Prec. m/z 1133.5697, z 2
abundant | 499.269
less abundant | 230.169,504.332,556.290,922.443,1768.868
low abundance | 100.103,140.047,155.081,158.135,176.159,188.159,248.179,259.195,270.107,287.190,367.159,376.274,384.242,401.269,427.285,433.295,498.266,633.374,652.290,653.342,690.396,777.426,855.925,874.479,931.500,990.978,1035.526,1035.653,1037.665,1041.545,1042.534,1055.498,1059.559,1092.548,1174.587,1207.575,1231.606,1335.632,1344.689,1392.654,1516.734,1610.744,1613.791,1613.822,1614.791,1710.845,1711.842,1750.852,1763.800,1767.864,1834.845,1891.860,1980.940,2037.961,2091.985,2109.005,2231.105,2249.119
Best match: [+229.1629]-GPDGPPGDIGDQGPSGEAGK[+229.1629] - very strong, 99%
Chemical formula: C90[13C]8H154N24[15N]2O35; Precursor mass error: -1.3 ppm; Intensity explained: 78%; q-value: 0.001; Protein match: Uncharacterized protein (NEMVEDRAFT_v1g204742, A7S046); Protein positions: 76-95; Species: Nematostella vectensis
Interpreted peaks: 376.274 [y1]; 433.295 [y2]; 504.332 [y3]; 633.374 [y4]; 690.396 [y5]; 777.426 [y6]; 874.479 [y7]; 931.500 [y8]; 1059.559 [y9]; 1174.587 [y10]; 1231.606 [y11]; 1344.689 [y12]; 1516.734 [y14]; 1613.791 [y15]; 1710.845 [y16]; 855.925 [y16^2+]; 1767.864 [y17]; 287.190 [b1]; 384.242 [b2]; 499.269 [b3]; 556.290 [b4]; 653.342 [b5]; 922.443 [b8]; 1035.526 [b9]; 1092.548 [b10]; 1207.575 [b11]; 1335.632 [b12]; 1392.654 [b13]; 1041.545 [y9-18]; 1042.534 [y9-17]; 1750.852 [y17-17]; 259.195 [a1]; 155.081 [GP internal]; 270.107 [PDG internal]; 367.159 [PDGP internal]; 230.169 [whole tag]

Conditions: The sample material stems from Nematostella vectensis. Recorded for this sample: material: decellularized mesoglea (extracellular matrix). The peptides come from proteins digested with trypsin. Source instrument: Q Exactive.